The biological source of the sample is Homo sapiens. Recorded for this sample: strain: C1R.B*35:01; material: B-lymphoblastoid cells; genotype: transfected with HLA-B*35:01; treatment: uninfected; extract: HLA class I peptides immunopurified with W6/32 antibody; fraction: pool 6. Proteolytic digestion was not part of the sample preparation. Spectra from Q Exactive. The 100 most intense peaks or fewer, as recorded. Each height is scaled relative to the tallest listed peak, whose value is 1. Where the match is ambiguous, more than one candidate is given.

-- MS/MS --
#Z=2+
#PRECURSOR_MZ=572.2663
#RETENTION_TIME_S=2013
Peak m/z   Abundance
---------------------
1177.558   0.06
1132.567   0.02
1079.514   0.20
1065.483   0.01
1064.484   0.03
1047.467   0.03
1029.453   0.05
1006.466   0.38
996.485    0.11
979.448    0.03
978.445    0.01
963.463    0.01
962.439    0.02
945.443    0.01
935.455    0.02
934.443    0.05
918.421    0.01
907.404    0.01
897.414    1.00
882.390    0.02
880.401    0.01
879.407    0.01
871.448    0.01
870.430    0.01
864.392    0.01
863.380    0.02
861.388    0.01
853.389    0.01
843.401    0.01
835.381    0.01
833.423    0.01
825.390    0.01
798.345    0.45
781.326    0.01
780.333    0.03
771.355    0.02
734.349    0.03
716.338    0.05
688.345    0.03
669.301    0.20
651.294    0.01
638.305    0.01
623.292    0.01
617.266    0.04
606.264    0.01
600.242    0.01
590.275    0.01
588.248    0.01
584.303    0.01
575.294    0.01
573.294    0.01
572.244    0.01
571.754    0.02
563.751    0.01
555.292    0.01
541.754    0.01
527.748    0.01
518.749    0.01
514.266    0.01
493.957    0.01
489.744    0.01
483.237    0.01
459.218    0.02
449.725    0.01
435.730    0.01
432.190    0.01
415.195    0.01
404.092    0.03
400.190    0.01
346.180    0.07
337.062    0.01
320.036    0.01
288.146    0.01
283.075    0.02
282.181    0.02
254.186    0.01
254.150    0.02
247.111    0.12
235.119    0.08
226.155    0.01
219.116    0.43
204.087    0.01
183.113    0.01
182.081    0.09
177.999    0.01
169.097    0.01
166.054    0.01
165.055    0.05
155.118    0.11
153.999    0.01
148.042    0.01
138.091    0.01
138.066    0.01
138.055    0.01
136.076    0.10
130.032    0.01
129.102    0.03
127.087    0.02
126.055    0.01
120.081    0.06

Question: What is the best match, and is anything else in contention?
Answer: M[Oxidation]VVEERCVY (almost certain)

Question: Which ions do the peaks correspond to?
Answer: 136.076 (imm. Y), 182.081 (y(1)), 183.113 (b(2)-CH4SO), 219.116 (a(2)), 247.111 (b(2)), 282.181 (b(3)-CH4SO), 346.180 (b(3)), 415.195 (EER internal), 432.190 (b(7)++), 489.744 (y(8)-H2O++), 514.266 (VEER internal), 563.751 (parent-NH3++), 651.294 (y(5)-H2O), 669.301 (y(5)), 780.333 (y(6)-H2O), 781.326 (y(6)-NH3), 798.345 (y(6)), 835.381 (a(7)), 863.380 (b(7)), 879.407 (y(7)-H2O), 897.414 (y(7)), 934.443 (a(8)), 962.439 (b(8)), 979.448 (y(8)-NH3), 996.485 (y(8))

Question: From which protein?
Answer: PRELI domain-containing protein 1, mitochondrial (PRELID1, Q9Y255), residues 106 to 114.

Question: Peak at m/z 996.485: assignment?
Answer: m/z 996.485 is y(8): the last 8 residues (VVEERCVY), charge 1+.

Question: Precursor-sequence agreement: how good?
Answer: The error is +7.0 ppm, given a calculated m/z of 572.2623.